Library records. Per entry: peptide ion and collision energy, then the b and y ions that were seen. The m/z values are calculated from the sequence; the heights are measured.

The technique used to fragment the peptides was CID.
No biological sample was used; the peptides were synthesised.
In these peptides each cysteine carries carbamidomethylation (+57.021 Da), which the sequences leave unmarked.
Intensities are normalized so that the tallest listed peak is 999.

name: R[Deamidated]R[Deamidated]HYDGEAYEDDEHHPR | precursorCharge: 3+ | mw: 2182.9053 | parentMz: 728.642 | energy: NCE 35
     peak_mz          int          ion
======================================
    272.1717          141           y2
    273.6484           94        y4 2+
    315.1775           24           b2
    395.6832           47        y6 2+
    409.2306          106           y3
    453.1967           47        y7 2+
    517.7180           24        y8 2+
    546.2896           59           y4
    599.2496           24        y9 2+
    615.2997           24           b4
    634.7682          106       y10 2+
    640.2706           24       b10 2+
    697.7840          106       b11 2+
    785.3137           82       y13 2+
    866.8453          212       y14 2+
    888.3483           71       b14 2+
    905.3860           59           y7
    935.3748          999       y15 2+
    956.8777           94       b15 2+
   1005.4041           35       b16 2+
   1013.9174           94       y16 2+
   1034.4286           24           y8
   1454.5931           24          y12

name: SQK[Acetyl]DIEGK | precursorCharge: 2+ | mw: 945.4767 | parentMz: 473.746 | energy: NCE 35
     peak_mz          int          ion
======================================
    147.1128           40           y1
    204.1343          210           y2
    216.0979          250           b2
    333.1768          140           y3
    366.2003           30        y6 2+
    372.1821           10        b6 2+
    386.2034          170           b3
    400.6929           10        b7 2+
    430.2296          100        y7 2+
    446.2609          150           y4
    501.2303          110           b4
    561.2878          300           y5
    614.3144           80           b5
    731.3934          999           y6
    743.3570          170           b6
    800.3785           40           b7

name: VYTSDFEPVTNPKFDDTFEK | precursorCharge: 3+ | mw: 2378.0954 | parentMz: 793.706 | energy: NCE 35
     peak_mz          int          ion
======================================
    263.1390           50           b2
    364.1867           40           b3
    524.2715           40           y4
    566.2457           20           b5
    620.7958          480       y10 2+
    639.2985           30           y5
    671.3197          340       y11 2+
    713.3141           30           b6
    720.8539           10       y12 2+
    754.3254           70           y6
    769.3803          300       y13 2+
    813.3959           20       b14 2+
    833.9016           30       y14 2+
    842.3567           40           b7
    870.9094           10       b15 2+
    901.3938           50           y7
    907.4358          180       y15 2+
    928.4229           10       b16 2+
    939.4094           10           b8
    964.9493          130       y16 2+
   1008.4653          110       y17 2+
   1038.4779           30           b9
   1052.4810           20       b18 2+
   1058.9891          999       y18 2+
   1117.0022           10       b19 2+
   1126.5415           10           y9
   1139.5255           30          b10
   1140.5208           60       y19 2+
   1240.5845           60          y10
   1341.6321           20          y11
   1537.7533           10          y13

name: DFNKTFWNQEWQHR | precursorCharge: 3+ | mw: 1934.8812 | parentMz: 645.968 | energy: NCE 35
     peak_mz          int          ion
======================================
    263.1026          120           b2
    312.1779          240           y2
    313.6615          110        y4 2+
    377.1456           60           b3
    378.1828           50        y5 2+
    440.2365          290           y3
    442.2121           70        y6 2+
    470.2216           50        b7 2+
    499.2336          220        y7 2+
    505.2405           80           b4
    527.2430           90        b8 2+
    591.2723          170        b9 2+
    592.2732          370        y8 2+
    606.2882          120           b5
    626.3157          899           y4
    655.7936           20       b10 2+
    665.8074          300        y9 2+
    716.3312          999       y10 2+
    748.8333           30       b11 2+
    753.3566          160           b6
    755.3583          569           y5
    780.3787          529       y11 2+
    812.8626           40       b12 2+
    837.4002          959       y12 2+
    881.3920          140       b13 2+
    883.4169          220           y6
    939.4359          170           b7
    997.4598          110           y7
   1053.4789           50           b8
   1181.5375           20           b9
   1183.5392           30           y8
   1310.5801           60          b10

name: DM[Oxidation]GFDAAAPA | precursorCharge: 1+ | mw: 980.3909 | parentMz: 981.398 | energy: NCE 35
     peak_mz          int          ion
======================================
    653.2236           20           b6
    724.2607          120           b7
    795.2978          999           b8
    892.3505           10           b9

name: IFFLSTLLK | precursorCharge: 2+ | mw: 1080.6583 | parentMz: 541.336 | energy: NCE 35
     peak_mz          int          ion
======================================
    260.1969           40           y2
    261.1598          390           b2
    373.2809           20           y3
    408.2282           90           b3
    411.2602           90        y7 2+
    474.3286           80           y4
    484.7944           80        y8 2+
    521.3123           60           b4
    561.3607          130           y5
    608.3442           20           b5
    674.4447          230           y6
    821.5131          999           y7
    822.4760          200           b7
    935.5601           50           b8
    968.5815           60           y8

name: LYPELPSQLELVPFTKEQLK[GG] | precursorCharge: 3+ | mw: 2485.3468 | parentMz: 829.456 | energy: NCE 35
     peak_mz          int          ion
======================================
    261.1557           43           y1
    277.1547          130           b2
    504.2797          217        y7 2+
    552.8060          478        y8 2+
    616.3341           87           b5
    936.0173          999       y15 2+
    992.5593          261       y16 2+
   1007.5520          130           y7
   1057.0645           43       b18 2+
   1104.6047          434           y8

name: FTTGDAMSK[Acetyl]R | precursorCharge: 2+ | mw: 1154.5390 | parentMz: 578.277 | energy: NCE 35
     peak_mz          int          ion
======================================
    175.1190           50           y1
    249.1234          270           b2
    317.6707           20        y5 2+
    345.2245          150           y2
    350.1711           10           b3
    375.1842           20        y6 2+
    403.6949           30        y7 2+
    407.1925           50           b4
    432.2565          549           y3
    454.2187          679        y8 2+
    491.2209           20        b9 2+
    504.7426          140        y9 2+
    522.2195          230           b5
    563.2970          410           y4
    593.2566           80           b6
    634.3341          400           y5
    724.2971          160           b7
    749.3610          200           y6
    806.3825          420           y7
    811.3291           60           b8
    907.4302          999           y8
    981.4346           70           b9
   1008.4778           90           y9

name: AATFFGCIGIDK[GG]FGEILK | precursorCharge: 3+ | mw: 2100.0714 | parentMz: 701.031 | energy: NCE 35
     peak_mz          int          ion
======================================
    244.1292           50           b3
    260.1969           20           y2
    280.1761           10        y5 2+
    373.2809          170           y3
    391.1976           30           b4
    474.7793          180        y7 2+
    502.3235           30           y4
    532.2928          110        y8 2+
    538.2660          100           b5
    559.3450          110           y5
    588.8348          240        y9 2+
    595.2875           20           b6
    617.3455          180       y10 2+
    673.8876          120       y11 2+
    706.4134           90           y6
    753.9029           50       y12 2+
    755.3181           20           b7
    771.8741           20       b13 2+
    782.4136          460       y13 2+
    800.3848           30       b14 2+
    855.9478          999       y14 2+
    864.9061           80       b15 2+
    868.4022           30           b8
    921.4482           70       b16 2+
    925.4236           40           b9
    929.4820          420       y15 2+
    948.5513           30           y7
    977.9902           60       b17 2+
    980.0059          250       y16 2+
   1015.5244           20       y17 2+
   1038.5077           20          b10
   1063.5782           50           y8
   1176.6624           10           y9
   1233.6837           20          y10

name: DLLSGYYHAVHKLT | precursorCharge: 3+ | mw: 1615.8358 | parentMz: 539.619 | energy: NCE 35
     peak_mz          int          ion
======================================
    229.1183          217           b2
    342.2024           87           b3
    429.2344           54           b4
    484.7693           33        y8 2+
    566.3009           33        y9 2+
    594.8116          174       y10 2+
    638.3276          749       y11 2+
    694.8697          999       y12 2+

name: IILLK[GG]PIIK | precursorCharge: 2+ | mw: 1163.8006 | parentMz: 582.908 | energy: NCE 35
     peak_mz          int          ion
======================================
    227.1754          120           b2
    340.2595          120           b3
    356.7394           10        y5 2+
    413.2815           40        y6 2+
    453.3435           60           b4
    470.3337          999           y4
    526.3655           70        y8 2+
    695.4814          120           b5
    712.4716          210           y5
    825.5557          180           y6
    938.6397          280           y7
   1018.7023           40           b8

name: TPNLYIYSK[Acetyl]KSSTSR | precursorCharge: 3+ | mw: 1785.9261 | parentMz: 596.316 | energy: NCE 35
     peak_mz          int          ion
======================================
    199.1077           50           b2
    313.1506          100           b3
    333.1825           20        y6 2+
    363.1987           20           y3
    418.2352           30        y7 2+
    426.2347           90           b4
    450.2307           50           y4
    461.7513           90        y8 2+
    537.2627          260           y5
    543.2829          220        y9 2+
    589.2980           80           b5
    599.8250           50       y10 2+
    625.8426           40       b10 2+
    665.3577           90           y6
    681.3566          999       y11 2+
    702.3821           40           b6
    737.8986          260       y12 2+
    794.9201          659       y13 2+
    835.4632           20           y7
    843.4465          100       y14 2+
    865.4454           30           b7
    922.4952           50           y8
    952.4775           10           b8
   1085.5586           10           y9
   1122.5830           10           b9

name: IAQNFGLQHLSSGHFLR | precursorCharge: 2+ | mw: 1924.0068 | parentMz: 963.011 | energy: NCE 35
     peak_mz          int          ion
======================================
    288.2030           20           y2
    427.2299           20           b4
    435.2714           90           y3
    458.7536           30        y8 2+
    527.2831           20        y9 2+
    572.3303           80           y4
    574.2984           50           b5
    629.3518          180           y5
    631.3198           40           b6
    676.3651           50       y12 2+
    716.3839          340           y6
    744.4039           50           b7
    745.8786           20       b14 2+
    749.8993          180       y13 2+
    803.4158          969           y7
    806.9208          270       y14 2+
    819.4128           30       b15 2+
    870.9501          160       y15 2+
    872.4625           80           b8
    875.9548           60       b16 2+
    906.4686          230       y16 2+
    916.4999          599           y8
   1009.5214          300           b9
   1053.5588          999           y9
   1122.6055          509          b10
   1181.6174          619          y10
   1209.6375          180          b11
   1294.7015          170          y11
   1296.6696           70          b12
   1351.7229          649          y12
   1353.6909           80          b13
   1490.7499          130          b14
   1498.7914          190          y13
   1612.8342          100          y14
   1637.8184           80          b15
   1750.9023          200          b16